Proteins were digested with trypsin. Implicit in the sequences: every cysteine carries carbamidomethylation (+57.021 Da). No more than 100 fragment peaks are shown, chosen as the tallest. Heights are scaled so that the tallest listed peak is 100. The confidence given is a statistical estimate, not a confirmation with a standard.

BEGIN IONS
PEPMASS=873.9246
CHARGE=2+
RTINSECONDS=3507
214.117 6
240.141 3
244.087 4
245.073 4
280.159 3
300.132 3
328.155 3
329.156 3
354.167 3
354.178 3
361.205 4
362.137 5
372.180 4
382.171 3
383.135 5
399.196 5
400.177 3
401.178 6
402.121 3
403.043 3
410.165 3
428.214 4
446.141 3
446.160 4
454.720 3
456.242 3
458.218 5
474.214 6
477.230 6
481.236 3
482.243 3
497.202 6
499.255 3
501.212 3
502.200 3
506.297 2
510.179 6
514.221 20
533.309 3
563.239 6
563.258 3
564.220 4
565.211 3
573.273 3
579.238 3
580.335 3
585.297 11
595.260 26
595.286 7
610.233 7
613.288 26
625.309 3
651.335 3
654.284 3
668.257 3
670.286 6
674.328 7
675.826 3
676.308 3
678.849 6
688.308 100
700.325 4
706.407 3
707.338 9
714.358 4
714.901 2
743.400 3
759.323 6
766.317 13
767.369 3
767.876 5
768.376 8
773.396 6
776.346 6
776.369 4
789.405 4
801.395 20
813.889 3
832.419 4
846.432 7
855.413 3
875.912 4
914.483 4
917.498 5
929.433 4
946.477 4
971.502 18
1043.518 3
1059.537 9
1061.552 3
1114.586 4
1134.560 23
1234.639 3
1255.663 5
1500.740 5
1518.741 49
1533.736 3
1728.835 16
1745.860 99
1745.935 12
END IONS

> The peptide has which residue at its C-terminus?
It is lysine (K).

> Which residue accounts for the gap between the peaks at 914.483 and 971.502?
gap=57.019; residue=glycine (G); residue mass=57.021

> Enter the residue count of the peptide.
Peptide length = 17 residues.

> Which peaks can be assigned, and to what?
y3	361.21
y6	688.31
y7	801.40
y8	914.48
y9	971.50
y10	1134.56
y15	1533.74
y15²⁺	767.37
b2	214.12
b4	328.16
b5	399.20
b6	514.22
b7	613.29
b8	776.35
b11	1059.54
y4-H2O	458.22
b5-NH3	382.17
b7-H2O	595.29
b8-NH3	759.32
b10-NH3	929.43
a7	585.30
y15²⁺ isotope	767.88
y15²⁺ 2nd isotope	768.38

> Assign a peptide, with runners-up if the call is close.
1. NVGGADVYGLLPDDDVK | very strong

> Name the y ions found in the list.
y3, y6, y7, y8, y9, y10 and y15.